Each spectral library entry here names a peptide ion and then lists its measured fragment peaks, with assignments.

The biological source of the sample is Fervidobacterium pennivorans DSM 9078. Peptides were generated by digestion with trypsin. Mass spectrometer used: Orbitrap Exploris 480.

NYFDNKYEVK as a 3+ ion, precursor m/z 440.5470
120.081 999 Imm-F
129.102 659 y_1-18
130.066 172
130.086 285 y_1-17
136.076 872 Imm-Y
146.060 121
147.044 102
147.113 508 y_1
157.134 389
175.119 137
178.053 133
185.128 213
187.108 124
191.082 83
191.118 52
203.103 61
216.065 99
226.118 96
226.560 181
228.170 52 y_2-18
233.091 133
235.109 52 FD-28 internal
243.145 51 NK internal
246.155 52
246.182 410 y_2
250.119 390 a_2
261.087 52 b_2-17
263.103 81 FD internal
283.144 112
285.087 63
293.111 83 YE internal
321.123 283
323.135 53
327.167 190
338.687 57
348.186 202
357.213 120 y_3-18
363.132 101
369.199 108
375.225 91 y_3
382.203 59 y_6-17^2
383.704 155
390.715 190 y_6^2
434.254 63
448.229 309 y_7^2
516.266 180
521.765 186 y_8^2
538.288 272 y_4
548.297 211
549.293 60
567.270 112
571.392 61
638.308 59
650.281 121
653.323 121
666.389 85 y_5
678.345 70
695.365 530
749.365 70
766.403 356
780.437 69
781.426 49
895.455 150 y_7
896.441 86
Estimated confidence: 99%

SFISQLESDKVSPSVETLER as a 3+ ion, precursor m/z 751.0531
120.081 217 Imm-F
129.102 568
136.076 435
147.113 209
157.133 109
169.134 341
175.119 211 y_1
185.129 206
187.144 546
197.128 194
207.113 999 a_2
215.139 319
216.098 158
226.119 113
226.552 137
233.128 341
235.108 626 b_2
244.129 143
259.092 126
261.123 426
261.156 332
298.212 207
312.155 235
329.182 117 ISQ internal
348.192 108 b_3
360.192 110
374.240 262
465.749 150 y_8^2
475.219 152
518.289 137 y_4
544.347 205
647.334 179 y_5
670.364 470
673.390 144
676.379 133
742.385 103
743.389 144
746.406 107 y_6
788.392 103 y_14^2
833.436 171 y_7
844.941 126 y_15^2
887.445 103
900.487 141
927.469 282
928.471 576
930.487 735 y_8
952.484 394 y_17^2
957.536 346
1000.522 107 y_18-17^2
1009.028 178 y_18^2
1016.468 137
1017.518 747 y_9
1026.531 98
1027.540 237
1028.562 447
1041.568 161
1105.565 273
1116.588 280 y_10
1129.556 122
1143.599 811
1156.583 177
1204.637 113
1242.666 486
1285.623 222
Estimated confidence: 99%

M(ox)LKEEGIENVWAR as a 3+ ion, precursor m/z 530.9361
120.081 329
129.102 564
136.076 239
143.118 107
157.134 124
159.092 158 Imm-W
171.112 293
175.119 483 y_1
186.123 251
187.144 119
199.108 112
201.086 92
205.065 134
215.139 102
219.116 115
226.082 99
226.541 307
226.573 130
233.131 127 a_2
246.156 272 y_2
255.146 90
272.171 161
297.155 89
304.133 108
315.166 96
318.147 335
338.182 411
363.212 95
389.222 116 b_3
415.207 85 y_3-17
432.235 676 y_3
442.280 174
458.261 126
461.188 188
482.308 892
498.243 112
499.297 166
522.302 123
557.293 93
573.333 92
635.384 188
645.363 999
647.807 103
697.274 109
698.430 90
704.327 428 b_6
720.399 123
744.440 503
745.432 184
748.470 187
756.378 81 y_6-18
757.363 220 y_6-17
774.389 369 y_6
784.310 290
817.411 153 b_7
818.458 121
857.462 93
877.516 417
884.507 117
885.492 94
921.366 329
948.497 157
958.500 95
1034.447 95
Estimated confidence: 99%

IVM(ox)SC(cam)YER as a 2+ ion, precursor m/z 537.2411
120.080 194
129.102 444
130.086 41
133.061 123
136.076 167 Imm-Y
147.113 99
159.113 999
166.086 52
175.119 159 y_1
177.103 117
183.150 54
185.165 338 a_2
187.071 35
187.107 208
195.089 54
199.181 71
204.098 36
205.098 33
211.144 42
213.161 88 b_2
215.139 96
216.134 115
226.546 326
226.576 33
236.039 44
237.136 44
243.135 39
244.095 39
244.129 87
254.161 259
276.101 37
299.062 73
304.164 82 y_2
345.191 59
357.699 58
360.196 44 b_3
363.201 101
384.186 50
410.182 36
438.173 45
441.207 54
462.180 35
504.248 38
528.793 43
614.268 89
617.340 46
627.261 46 y_4
642.264 151
643.258 46
684.298 83
713.338 79
714.270 96
714.412 296
715.291 72
719.395 33
741.334 96
797.323 271 y_6-64
831.375 35
861.318 129 y_6
861.467 115
870.371 33
888.377 190
896.392 87 y_7-64
960.403 37 y_7
Estimated confidence: 99%